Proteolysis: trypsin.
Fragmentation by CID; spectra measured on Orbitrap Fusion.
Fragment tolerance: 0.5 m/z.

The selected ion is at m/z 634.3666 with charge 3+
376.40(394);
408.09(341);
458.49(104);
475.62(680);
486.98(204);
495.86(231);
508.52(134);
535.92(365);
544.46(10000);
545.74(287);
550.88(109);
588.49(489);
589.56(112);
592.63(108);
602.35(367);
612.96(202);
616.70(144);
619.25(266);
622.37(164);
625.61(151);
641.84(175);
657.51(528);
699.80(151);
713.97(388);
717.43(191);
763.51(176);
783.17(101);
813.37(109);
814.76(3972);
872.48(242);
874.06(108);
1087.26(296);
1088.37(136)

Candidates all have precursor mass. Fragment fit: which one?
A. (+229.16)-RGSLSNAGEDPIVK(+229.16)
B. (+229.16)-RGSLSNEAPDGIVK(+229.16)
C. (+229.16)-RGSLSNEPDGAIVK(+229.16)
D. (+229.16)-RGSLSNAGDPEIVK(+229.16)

D, namely (+229.16)-RGSLSNAGDPEIVK(+229.16). Ion types: b and y; matched: 9 for A, 7 for B, 8 for C and 14 for D.

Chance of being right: 0.99
Fragment ions: 376.40 = y1+, 408.09 = y5++, 475.62 = y2+, 486.98 = b8++, 544.46 = b9++, 588.49 = y3+, 589.56 = y3+ isotope, 657.51 = b11++, 713.97 = b12++, 814.76 = y5+